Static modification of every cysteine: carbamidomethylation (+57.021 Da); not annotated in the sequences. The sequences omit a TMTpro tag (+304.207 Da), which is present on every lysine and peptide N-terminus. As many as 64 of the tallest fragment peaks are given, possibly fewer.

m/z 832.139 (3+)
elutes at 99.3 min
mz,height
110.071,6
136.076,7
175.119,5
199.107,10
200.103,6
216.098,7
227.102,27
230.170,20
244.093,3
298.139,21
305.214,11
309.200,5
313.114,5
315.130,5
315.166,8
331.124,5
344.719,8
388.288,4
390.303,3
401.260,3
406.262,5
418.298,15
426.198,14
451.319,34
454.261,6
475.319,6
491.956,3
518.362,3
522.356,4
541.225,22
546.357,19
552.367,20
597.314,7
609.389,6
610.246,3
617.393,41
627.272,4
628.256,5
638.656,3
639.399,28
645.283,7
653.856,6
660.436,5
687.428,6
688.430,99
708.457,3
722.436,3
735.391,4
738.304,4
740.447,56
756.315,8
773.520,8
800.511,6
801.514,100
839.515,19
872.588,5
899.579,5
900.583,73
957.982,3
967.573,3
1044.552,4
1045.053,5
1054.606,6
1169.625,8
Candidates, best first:
- LGAAALVPEAQDSQVTSTK	99%
Modifications: only the fixed ones
Elemental formula: C96[13C]14H186N24[15N]4O36
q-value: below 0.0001
Organism: Homo sapiens
Peak annotations: PE-CO internal (199.107), AQ internal (200.103), SQ internal (216.098), PE internal (227.102), QD internal (244.093), PEA internal (298.139), whole tag (305.214), QDS-H2O internal (313.114), AQD internal (315.130), SQV internal (315.166), QDS internal (331.124), a1 (390.303), b1 (418.298), PEAQ internal (426.198), y1 (451.319), b2 (475.319), a3 (518.362), PEAQD internal (541.225), b3 (546.357), y2 (552.367), b4 (617.393), PEAQDS internal (628.256), y3 (639.399), a5 (660.436), b5 (688.430), y4-H2O (722.436), y4 (740.447), a6 (773.520), b6 (801.514), y5 (839.515), a7 (872.588), b7 (900.583), y6 (967.573), y7 (1054.606), y8 (1169.625)

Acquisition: The sample material stems from Homo sapiens. Peptides were produced with trypsin as the protease. The instrument was Orbitrap Exploris 480, and the fragmentation method was HCD.